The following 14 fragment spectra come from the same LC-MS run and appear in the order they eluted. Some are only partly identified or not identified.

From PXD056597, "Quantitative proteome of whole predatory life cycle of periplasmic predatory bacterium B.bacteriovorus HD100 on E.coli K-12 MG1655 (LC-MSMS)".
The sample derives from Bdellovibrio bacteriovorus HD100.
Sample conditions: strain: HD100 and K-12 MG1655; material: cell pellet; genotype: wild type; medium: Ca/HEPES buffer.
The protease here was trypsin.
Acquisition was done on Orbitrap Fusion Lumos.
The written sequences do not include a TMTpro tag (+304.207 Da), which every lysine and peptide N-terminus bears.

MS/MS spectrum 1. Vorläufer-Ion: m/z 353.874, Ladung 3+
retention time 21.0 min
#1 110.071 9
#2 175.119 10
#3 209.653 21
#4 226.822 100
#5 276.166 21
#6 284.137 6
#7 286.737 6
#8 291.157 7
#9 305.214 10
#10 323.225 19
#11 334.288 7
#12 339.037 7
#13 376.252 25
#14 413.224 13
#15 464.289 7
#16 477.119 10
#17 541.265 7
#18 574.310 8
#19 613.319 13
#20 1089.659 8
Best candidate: no confident match

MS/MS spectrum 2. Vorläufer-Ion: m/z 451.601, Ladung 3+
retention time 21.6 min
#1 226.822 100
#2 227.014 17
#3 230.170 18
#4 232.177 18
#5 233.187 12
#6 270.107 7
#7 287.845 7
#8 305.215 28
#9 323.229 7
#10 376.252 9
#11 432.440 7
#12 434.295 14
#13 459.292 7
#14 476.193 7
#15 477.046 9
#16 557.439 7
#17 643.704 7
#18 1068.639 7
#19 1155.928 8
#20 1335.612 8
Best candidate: unidentified

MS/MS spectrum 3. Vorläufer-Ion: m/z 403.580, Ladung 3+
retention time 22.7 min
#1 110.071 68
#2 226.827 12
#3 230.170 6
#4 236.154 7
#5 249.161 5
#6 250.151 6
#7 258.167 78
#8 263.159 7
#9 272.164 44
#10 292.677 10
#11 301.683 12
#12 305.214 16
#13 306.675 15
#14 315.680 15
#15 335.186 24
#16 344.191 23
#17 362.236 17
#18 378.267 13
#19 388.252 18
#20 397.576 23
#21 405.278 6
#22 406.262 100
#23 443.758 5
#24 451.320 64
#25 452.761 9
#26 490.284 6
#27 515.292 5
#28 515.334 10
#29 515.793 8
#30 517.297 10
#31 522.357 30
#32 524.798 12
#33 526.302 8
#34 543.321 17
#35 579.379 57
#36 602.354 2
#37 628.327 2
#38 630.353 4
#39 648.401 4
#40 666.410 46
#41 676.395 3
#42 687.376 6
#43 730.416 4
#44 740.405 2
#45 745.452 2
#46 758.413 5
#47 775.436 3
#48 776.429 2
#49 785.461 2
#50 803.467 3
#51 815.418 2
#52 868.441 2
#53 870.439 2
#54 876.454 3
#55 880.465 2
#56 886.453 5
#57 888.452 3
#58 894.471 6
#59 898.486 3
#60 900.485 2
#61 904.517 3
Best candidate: no confident match

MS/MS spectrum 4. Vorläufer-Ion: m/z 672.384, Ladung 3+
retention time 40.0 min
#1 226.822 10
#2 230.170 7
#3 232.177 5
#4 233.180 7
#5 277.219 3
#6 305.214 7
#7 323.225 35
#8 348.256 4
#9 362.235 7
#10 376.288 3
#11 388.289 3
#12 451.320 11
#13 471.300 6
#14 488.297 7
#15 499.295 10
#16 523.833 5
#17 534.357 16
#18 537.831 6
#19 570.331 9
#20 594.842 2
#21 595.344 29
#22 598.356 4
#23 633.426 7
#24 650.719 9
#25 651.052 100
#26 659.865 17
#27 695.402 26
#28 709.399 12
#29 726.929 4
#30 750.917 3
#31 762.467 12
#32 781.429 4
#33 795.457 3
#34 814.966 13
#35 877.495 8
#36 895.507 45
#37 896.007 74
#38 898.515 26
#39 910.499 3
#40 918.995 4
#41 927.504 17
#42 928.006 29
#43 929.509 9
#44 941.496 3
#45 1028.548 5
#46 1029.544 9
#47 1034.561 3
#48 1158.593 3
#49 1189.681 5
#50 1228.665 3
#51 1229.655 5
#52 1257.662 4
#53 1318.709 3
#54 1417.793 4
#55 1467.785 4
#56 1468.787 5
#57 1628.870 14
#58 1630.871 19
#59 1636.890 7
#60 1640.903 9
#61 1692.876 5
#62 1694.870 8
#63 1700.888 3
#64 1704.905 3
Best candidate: unassigned

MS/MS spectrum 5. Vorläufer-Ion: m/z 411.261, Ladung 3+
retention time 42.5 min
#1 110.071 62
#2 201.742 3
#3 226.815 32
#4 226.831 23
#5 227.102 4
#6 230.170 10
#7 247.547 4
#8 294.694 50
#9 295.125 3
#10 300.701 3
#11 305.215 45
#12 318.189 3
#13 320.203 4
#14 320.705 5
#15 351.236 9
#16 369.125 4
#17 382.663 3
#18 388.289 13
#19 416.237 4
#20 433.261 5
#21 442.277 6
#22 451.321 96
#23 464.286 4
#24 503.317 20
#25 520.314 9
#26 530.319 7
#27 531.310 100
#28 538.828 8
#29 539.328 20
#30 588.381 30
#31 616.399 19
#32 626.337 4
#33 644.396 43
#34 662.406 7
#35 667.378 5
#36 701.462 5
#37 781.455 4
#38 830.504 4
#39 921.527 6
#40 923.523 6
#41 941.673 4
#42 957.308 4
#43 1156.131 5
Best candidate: unknown

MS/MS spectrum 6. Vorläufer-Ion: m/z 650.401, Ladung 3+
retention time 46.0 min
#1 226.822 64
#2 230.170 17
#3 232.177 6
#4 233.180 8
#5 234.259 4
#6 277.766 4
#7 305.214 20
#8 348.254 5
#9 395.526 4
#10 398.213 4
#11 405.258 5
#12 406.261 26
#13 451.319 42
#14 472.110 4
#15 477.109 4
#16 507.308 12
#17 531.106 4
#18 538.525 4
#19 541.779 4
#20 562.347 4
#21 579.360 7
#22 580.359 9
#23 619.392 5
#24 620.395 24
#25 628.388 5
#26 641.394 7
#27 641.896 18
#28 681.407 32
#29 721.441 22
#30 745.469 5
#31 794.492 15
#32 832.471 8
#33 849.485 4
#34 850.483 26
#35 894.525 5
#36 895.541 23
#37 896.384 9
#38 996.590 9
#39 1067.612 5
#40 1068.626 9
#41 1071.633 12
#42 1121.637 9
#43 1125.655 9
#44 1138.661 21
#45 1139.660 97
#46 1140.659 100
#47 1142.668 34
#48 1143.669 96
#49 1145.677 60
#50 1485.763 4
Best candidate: unassigned

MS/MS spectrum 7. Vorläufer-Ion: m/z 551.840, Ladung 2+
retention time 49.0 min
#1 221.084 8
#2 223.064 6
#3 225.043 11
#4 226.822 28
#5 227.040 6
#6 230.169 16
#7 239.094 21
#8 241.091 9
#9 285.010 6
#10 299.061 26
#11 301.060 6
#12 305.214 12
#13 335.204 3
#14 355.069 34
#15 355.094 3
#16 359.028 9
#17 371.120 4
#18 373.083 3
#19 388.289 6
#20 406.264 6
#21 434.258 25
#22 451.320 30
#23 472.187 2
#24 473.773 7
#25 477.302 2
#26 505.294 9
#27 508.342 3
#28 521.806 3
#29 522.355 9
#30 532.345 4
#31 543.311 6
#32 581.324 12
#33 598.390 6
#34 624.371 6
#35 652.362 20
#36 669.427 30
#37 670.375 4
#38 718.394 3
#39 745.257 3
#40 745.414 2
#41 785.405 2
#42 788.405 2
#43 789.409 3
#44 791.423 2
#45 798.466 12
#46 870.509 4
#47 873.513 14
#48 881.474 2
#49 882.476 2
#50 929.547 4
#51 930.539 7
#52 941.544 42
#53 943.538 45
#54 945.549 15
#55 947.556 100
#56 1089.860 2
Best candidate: unidentified

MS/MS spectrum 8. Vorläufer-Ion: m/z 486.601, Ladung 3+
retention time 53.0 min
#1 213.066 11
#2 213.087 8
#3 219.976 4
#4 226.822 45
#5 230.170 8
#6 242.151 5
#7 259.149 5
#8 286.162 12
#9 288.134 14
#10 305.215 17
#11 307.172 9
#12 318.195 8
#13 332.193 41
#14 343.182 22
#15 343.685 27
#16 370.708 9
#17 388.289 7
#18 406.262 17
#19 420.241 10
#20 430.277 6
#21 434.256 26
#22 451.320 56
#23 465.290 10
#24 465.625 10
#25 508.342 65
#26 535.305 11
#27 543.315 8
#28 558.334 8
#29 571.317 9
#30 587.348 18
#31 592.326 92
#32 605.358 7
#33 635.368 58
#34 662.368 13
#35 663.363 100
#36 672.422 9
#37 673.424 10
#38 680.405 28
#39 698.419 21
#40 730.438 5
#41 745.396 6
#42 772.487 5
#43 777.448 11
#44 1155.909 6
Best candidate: not identified

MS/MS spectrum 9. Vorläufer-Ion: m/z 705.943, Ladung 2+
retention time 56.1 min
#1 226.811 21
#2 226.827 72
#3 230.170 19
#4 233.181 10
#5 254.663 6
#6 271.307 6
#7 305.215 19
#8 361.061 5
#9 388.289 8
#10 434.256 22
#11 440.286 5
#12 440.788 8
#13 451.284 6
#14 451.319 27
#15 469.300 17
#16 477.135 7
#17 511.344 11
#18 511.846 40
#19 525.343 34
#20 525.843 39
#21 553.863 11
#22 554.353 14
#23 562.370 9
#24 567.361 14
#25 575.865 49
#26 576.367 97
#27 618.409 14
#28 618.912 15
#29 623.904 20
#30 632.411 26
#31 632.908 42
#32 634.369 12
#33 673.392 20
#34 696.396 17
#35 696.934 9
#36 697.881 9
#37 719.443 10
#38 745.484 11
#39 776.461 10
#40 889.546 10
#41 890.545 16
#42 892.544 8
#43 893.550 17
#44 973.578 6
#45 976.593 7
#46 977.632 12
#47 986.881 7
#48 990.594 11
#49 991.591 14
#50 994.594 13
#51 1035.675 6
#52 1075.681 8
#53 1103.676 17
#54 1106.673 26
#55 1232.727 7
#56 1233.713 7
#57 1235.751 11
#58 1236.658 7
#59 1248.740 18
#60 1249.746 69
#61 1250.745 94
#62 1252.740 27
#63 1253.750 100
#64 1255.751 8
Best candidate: no peptide assigned

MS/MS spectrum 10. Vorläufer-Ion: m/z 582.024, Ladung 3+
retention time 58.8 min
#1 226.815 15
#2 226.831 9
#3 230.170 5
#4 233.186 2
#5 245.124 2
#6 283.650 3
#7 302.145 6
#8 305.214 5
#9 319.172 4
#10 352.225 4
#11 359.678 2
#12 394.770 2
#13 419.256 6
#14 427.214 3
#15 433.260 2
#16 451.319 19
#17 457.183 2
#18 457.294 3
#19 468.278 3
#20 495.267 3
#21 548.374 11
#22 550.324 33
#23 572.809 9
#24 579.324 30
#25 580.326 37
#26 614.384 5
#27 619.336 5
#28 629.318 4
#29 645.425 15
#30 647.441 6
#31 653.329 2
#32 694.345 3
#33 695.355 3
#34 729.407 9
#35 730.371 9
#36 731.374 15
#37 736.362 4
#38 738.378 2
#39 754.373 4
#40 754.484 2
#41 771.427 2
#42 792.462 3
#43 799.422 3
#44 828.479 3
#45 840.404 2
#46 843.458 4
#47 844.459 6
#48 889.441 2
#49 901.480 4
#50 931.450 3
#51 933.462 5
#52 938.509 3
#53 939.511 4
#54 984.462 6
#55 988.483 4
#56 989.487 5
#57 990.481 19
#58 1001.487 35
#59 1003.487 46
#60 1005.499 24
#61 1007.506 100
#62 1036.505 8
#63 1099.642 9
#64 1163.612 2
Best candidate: RIELPADPPK
ID confidence: very low
Runners-up: none
Interpreted peaks:
| m/z | ion |
|---|---|
| 550.324 | b7++ |
| 451.319 | y1 |
| 645.425 | y3 |
| 548.374 | y2 |
| 1099.642 | b7 |
| 305.214 | tag ion |
| 352.225 | b3++ |
| 457.294 | b5++ |
Apparently also in the isolation window: NM[Oxidation]STYVDYK (3+), giving y2 614.384, b3 653.329, y3 729.407, b4 754.373, y4 828.479

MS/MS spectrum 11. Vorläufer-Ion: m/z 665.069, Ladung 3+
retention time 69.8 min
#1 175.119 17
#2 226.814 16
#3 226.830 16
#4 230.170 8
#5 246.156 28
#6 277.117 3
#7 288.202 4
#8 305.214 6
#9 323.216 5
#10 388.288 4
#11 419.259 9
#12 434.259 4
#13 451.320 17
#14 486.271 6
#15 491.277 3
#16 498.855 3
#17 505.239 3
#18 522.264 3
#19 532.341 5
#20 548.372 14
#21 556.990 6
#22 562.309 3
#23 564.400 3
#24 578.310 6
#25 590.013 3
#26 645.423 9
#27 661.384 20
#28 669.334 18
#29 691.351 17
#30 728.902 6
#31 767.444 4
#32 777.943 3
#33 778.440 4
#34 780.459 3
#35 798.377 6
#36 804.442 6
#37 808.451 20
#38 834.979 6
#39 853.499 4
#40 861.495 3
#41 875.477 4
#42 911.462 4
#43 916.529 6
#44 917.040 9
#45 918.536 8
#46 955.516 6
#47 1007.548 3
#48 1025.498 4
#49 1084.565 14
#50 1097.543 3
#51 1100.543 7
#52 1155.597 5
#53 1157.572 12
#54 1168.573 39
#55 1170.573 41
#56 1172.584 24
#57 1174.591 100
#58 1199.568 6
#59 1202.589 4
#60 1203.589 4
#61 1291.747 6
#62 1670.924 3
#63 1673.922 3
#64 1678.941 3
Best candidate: NLLLVEDDKGLR
ID confidence: low
Runners-up: none
Interpreted peaks:
| m/z | ion |
|---|---|
| 175.119 | y1 |
| 645.423 | b3 |
| 419.259 | b1 |
| 305.214 | tag ion |
| 532.341 | b2 |
| 853.499 | b10++ |
| 288.202 | y2 |
Apparently also in the isolation window: NIEFFEAR (2+), giving y2 246.156, y4 522.264, b3 661.384, y5 669.334, y6 798.377, b4 808.451, y7 911.462, b5 955.516, b6 1084.565, b7 1155.597

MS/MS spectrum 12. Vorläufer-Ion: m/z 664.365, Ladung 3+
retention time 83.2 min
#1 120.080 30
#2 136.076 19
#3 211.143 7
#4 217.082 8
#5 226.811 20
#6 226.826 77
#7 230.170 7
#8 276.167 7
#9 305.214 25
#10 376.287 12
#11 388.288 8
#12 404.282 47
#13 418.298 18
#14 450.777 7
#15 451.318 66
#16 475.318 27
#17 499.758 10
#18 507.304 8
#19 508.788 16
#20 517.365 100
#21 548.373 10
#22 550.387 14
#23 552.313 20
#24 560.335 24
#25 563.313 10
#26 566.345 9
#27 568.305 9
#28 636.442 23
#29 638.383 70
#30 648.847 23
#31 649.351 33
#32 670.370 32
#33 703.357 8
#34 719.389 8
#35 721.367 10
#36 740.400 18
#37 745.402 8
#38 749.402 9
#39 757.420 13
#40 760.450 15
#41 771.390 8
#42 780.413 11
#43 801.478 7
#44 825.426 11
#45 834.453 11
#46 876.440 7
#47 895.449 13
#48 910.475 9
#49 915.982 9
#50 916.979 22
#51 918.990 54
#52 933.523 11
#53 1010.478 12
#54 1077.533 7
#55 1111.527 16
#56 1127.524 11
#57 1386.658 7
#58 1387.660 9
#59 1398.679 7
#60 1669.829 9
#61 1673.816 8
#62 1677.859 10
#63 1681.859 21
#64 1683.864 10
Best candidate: none found

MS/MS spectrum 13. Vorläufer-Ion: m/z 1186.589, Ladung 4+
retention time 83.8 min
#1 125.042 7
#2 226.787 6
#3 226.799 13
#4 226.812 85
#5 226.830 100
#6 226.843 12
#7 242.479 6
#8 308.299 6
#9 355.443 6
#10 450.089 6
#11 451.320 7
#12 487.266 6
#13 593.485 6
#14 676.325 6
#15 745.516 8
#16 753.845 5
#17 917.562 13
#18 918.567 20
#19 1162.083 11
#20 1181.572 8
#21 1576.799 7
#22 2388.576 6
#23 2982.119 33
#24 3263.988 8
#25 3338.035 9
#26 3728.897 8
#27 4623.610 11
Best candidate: no confident match

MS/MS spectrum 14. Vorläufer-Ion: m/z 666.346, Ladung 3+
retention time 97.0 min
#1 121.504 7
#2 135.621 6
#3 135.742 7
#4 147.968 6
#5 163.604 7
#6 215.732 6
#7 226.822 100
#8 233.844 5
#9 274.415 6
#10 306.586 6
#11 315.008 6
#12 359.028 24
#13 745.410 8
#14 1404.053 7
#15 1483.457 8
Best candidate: none found